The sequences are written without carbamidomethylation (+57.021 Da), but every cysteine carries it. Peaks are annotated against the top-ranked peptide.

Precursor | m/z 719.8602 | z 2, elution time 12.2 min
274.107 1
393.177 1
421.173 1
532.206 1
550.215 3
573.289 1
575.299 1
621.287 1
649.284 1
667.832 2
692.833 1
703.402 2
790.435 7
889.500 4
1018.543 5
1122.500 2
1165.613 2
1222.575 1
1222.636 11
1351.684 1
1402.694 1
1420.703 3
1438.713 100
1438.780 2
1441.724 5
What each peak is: {"274.107": "b3", "393.177": "a4", "421.173": "b4", "532.206": "b5-H2O", "550.215": "b5", "575.299": "y5", "621.287": "a6", "649.284": "b6", "667.832": "y12-NH3²⁺", "703.402": "y6", "790.435": "y7", "889.500": "y8", "1018.543": "y9", "1122.500": "b10", "1165.613": "y10", "1222.636": "y11", "1351.684": "y12", "1438.713": "p"}
Proposed peptide: SEGFEVSKEEVAK - 99%
Error: +4.9 ppm | Explained intensity: 91% | Residues the ladder does not order: V11-K13

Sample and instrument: Peptides were generated by digestion with trypsin. Spectra were acquired on timsTOF Pro.